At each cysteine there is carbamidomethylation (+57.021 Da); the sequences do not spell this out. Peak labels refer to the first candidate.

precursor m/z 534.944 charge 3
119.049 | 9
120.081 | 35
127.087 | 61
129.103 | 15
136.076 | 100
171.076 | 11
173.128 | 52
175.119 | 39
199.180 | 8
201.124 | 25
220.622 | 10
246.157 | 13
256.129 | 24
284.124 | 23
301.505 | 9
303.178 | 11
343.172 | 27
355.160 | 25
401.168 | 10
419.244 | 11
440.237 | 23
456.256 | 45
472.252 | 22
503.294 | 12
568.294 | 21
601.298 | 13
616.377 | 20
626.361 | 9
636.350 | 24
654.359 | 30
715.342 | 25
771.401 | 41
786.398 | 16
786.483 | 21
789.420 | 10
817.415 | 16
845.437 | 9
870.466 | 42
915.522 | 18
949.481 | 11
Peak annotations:
175.119  y1+
303.178  y2+
440.237  y3+
220.622  y3++
568.294  y4+
786.398  y6+
343.172  b3+
456.256  b4+
654.359  b6+
817.415  b7+
715.342  y12-NH3++
636.350  b6-H2O+
626.361  a6+
789.420  a7+
120.081  imm F
136.076  imm Y
Call: RADLPTYAFQHQR (confidence 0.99)
Elemental formula: C71H107N23O20
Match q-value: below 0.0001
Residues whose order the peaks leave open: R1-D3, P5-T6, A8-F9
Probably mixed in: TVVGLEPEAR [z=2] - b2+ 201.124, y2+ 246.157, y4+ 472.252, y5+ 601.298, y7+ 771.401, y8+ 870.466

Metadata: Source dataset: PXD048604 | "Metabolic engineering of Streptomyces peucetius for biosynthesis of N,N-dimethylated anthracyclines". Sample: Streptomyces peucetius subsp. caesius. The proteins had been digested by trypsin. Instrument = Q Exactive HF; fragmentation = HCD.